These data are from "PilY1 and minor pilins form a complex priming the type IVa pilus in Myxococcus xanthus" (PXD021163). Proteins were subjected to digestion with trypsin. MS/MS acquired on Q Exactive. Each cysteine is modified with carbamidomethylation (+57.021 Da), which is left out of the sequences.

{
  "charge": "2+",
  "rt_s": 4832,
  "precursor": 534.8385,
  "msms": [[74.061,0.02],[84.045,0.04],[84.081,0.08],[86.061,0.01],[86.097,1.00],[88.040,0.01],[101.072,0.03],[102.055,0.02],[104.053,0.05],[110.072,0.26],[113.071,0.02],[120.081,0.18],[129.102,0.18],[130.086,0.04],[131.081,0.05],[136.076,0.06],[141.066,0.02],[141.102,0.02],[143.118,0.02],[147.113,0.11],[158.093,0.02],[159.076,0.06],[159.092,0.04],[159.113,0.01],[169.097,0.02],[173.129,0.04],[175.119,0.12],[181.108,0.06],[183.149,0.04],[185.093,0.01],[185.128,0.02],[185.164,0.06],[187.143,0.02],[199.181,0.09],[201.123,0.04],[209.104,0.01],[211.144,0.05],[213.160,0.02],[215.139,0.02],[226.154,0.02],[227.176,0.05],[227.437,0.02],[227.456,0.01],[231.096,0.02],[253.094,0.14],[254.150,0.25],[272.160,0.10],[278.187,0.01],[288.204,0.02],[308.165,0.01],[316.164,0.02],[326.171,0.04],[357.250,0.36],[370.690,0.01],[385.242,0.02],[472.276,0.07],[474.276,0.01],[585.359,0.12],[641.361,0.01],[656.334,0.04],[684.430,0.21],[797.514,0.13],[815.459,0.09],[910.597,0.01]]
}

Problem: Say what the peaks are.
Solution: {"y(1)": 147.113, "y(3)": 357.250, "y(4)": 472.276, "y(5)": 585.359, "y(6)": 684.430, "y(7)": 797.514, "y(8)": 910.597, "b(2)": 159.076, "b(3)": 272.160, "b(4)": 385.242, "y(1)-H2O": 129.102, "y(1)-NH3": 130.086, "b(2)-H2O": 141.066, "b(3)-H2O": 254.150, "a(2)": 131.081, "internal PL-CO": 183.149, "internal LV-CO": 185.164, "internal TL-CO": 187.143, "internal LL-CO": 199.181, "internal PL": 211.144, "internal LV": 213.160, "internal TL": 215.139, "internal LL": 227.176, "internal LDP": 326.171, "imm T": 74.061, "imm K-NH3": 84.081, "imm L/I": 86.097, "imm D": 88.040}

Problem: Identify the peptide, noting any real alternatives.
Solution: GTLLVLDPLK (99%)

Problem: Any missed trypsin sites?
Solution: Zero.